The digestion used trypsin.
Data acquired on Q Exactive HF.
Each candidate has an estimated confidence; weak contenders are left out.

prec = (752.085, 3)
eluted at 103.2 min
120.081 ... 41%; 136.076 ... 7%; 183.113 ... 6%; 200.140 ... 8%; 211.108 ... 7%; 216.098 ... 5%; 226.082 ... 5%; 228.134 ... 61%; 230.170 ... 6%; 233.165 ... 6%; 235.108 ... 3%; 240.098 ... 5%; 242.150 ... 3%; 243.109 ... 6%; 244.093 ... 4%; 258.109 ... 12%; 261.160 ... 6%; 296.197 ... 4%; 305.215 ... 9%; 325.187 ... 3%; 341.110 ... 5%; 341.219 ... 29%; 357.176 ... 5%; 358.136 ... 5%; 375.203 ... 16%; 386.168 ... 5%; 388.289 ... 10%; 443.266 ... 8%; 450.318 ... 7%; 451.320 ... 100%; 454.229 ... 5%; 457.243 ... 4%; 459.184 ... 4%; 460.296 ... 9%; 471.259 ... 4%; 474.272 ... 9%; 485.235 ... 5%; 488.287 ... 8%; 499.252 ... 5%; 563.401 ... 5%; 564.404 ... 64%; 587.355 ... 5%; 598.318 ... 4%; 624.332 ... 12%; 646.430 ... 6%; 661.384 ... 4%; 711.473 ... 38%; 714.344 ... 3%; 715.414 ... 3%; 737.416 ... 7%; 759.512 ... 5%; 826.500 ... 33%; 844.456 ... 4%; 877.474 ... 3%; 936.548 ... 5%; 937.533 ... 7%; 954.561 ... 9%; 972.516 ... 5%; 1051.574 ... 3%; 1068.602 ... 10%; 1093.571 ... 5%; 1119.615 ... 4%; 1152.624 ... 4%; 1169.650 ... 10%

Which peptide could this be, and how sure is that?
INLFVGAEQLTNQDFLK(tmtpro)
Confidence: 0.99

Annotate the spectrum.
120.081: immonium F, 200.140: a2, 211.108: b2-NH3, 216.098: internal-TN, 228.134: b2, 233.165: internal-LF-CO, 240.098: internal-EQ-H2O, 242.150: internal-QL, 243.109: internal-NQ, 244.093: internal-QD, 258.109: internal-EQ, 261.160: internal-LF, 305.215: tag ion, 341.219: b3, 357.176: internal-VGAE, 358.136: internal-NQD, 375.203: internal-NLF, 386.168: internal-GAEQ, 451.320: y1, 457.243: internal-QLTN, 459.184: internal-TNQD, 471.259: b4-NH3, 474.272: internal-NLFV, 488.287: b4, 564.404: y2, 587.355: b5, 711.473: y3, 715.414: b7, 826.500: y4, 844.456: b8, 936.548: y5-H2O, 937.533: y5-NH3, 954.561: y5, 972.516: b9, 1051.574: y6-NH3, 1068.602: y6, 1152.624: y7-NH3, 1169.650: y7

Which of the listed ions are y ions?
y1, y2, y3, y4, y5, y6 and y7.